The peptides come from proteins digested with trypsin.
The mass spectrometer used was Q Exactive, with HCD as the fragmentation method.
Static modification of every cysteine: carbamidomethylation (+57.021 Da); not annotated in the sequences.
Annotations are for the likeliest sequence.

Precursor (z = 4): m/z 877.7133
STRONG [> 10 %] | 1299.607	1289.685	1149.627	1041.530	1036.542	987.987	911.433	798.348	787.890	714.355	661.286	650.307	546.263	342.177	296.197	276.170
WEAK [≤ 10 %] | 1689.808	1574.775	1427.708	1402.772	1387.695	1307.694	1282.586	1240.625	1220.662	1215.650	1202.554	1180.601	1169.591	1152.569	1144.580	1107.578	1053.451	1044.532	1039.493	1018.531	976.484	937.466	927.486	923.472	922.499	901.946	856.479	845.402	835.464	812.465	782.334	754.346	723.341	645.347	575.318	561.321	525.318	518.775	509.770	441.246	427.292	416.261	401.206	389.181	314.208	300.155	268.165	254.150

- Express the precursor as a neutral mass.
  M = (m/z − 1.00728) × 4 = 3506.824 Da.

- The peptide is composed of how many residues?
  Length: 31 residues.

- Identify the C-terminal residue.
  That is arginine (R).

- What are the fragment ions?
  {"y10": 1299.61, "b10": 1036.54, "y4": 546.26, "y10^2+": 650.31, "y6": 798.35, "b13-H2O": 1289.69, "b3-H2O": 296.20, "y16^2+": 987.99, "y12^2+": 787.89, "y7": 911.43, "y5": 661.29, "b11": 1149.63, "y11^2+": 714.36, "internal FK": 276.17, "internal ALD": 300.16, "y15^2+": 937.47, "y11": 1427.71, "internal TALD": 401.21, "y13^2+": 845.40, "y10-NH3": 1282.59, "b12": 1220.66, "y17^2+": 1044.53, "y14^2+": 901.95, "b3": 314.21, "b11^2+": 575.32, "b13": 1307.69, "b10^2+": 518.78, "y8": 1039.49, "b13-H2O^2+": 645.35, "y9": 1202.55, "internal PYQ": 389.18, "y12": 1574.78, "b10-H2O": 1018.53, "b8": 835.46, "b10-H2O^2+": 509.77, "y13": 1689.81, "b9": 922.50, "b14-H2O": 1402.77, "y19^2+": 1144.58, "b4": 427.29}

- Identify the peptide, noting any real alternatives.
  1. ITVLVGHDSNIASLLTALDFKPYQLHDQNER: firm, 99%